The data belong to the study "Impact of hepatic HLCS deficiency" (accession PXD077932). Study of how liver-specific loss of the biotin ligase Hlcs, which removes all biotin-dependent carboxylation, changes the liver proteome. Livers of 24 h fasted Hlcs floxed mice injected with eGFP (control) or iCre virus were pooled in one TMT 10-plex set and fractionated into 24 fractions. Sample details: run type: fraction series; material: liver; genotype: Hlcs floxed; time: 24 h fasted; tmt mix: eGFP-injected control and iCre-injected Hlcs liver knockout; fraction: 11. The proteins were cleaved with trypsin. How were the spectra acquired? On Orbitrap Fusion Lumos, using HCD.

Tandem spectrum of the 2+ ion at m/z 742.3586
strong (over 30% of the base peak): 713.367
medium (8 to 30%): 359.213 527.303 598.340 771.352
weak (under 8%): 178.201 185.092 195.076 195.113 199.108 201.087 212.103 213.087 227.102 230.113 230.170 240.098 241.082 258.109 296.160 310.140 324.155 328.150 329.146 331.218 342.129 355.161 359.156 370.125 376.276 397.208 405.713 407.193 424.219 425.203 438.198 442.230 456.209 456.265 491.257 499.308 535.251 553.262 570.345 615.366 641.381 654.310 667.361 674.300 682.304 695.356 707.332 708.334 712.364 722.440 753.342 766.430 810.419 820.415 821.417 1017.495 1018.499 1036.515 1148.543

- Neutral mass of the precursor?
  1482.703 Da [(m/z − 1.00728) × 2].

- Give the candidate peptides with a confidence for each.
  #1 (tmt)-EPAADPPETQEA - 99%

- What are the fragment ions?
  - 185.092: int DP-CO
- 195.113: int PP
- 199.108: int PE-CO
- 201.087: y2-H2O
- 212.103: int TQ-H2O
- 213.087: int DP
- 227.102: int PE
- 230.113: int TQ
- 230.170: tag ion
- 240.098: int QE-H2O
- 258.109: int QE
- 310.140: int DPP
- 324.155: int PPE
- 328.150: int PET
- 329.146: y3-H2O
- 331.218: a1
- 355.161: int PAAD
- 359.156: int ETQ
- 359.213: b1
- 425.203: int PPET
- 456.209: int PETQ
- 456.265: b2
- 499.308: a3
- 527.303: b3
- 553.262: int PPETQ
- 570.345: a4
- 598.340: b4
- 674.300: y6
- 682.304: int PPETQE
- 695.356: b5-H2O
- 713.367: b5
- 753.342: y7-H2O
- 771.352: y7
- 810.419: b6
- 1018.499: b8-H2O
- 1036.515: b8

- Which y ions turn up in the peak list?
  y6 and y7.